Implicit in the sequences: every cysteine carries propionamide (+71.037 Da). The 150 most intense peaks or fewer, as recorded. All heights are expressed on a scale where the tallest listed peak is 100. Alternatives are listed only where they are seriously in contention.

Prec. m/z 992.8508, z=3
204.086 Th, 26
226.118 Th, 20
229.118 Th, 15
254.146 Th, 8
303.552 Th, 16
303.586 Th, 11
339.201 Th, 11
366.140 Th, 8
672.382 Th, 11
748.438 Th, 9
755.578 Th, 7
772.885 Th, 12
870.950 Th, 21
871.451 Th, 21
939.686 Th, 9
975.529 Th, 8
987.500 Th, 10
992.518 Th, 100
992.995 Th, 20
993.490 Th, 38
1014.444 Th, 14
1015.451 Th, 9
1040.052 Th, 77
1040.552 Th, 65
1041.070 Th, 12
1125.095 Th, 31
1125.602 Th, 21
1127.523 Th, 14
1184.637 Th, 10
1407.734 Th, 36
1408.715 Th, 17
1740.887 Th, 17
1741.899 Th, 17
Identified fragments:
339.201,y5^2+
748.438,y6
1407.734,y12
772.885,y13^2+
1740.887,y15
870.950,y15^2+
1040.052,y18^2+
1125.095,y20^2+
229.118,b2
226.118,internal PQ
672.382,internal PQIPVH
871.451,y15^2+ 13C
1040.552,y18^2+ 13C
1125.602,y20^2+ 13C
1741.899,y15 13C
Candidates:
#1 LDVEDGVGIPQIPVHPIGYNDAEIFLR - fairly confident
Calculated monoisotopic mass: 2975.5393 Da
Explained intensity: 53%
Bonds covered: 8 of 26
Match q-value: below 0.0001
Taxon: Bos taurus
Observed mass: 2975.531 Da

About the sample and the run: The sample under study is from Bos taurus. Sample details: strain: German Holstein; material: kidney cortex and medulla; medium: total mixed ration, 15% crude protein. Protease for the digest: trypsin. These spectra were measured on Q Exactive HF.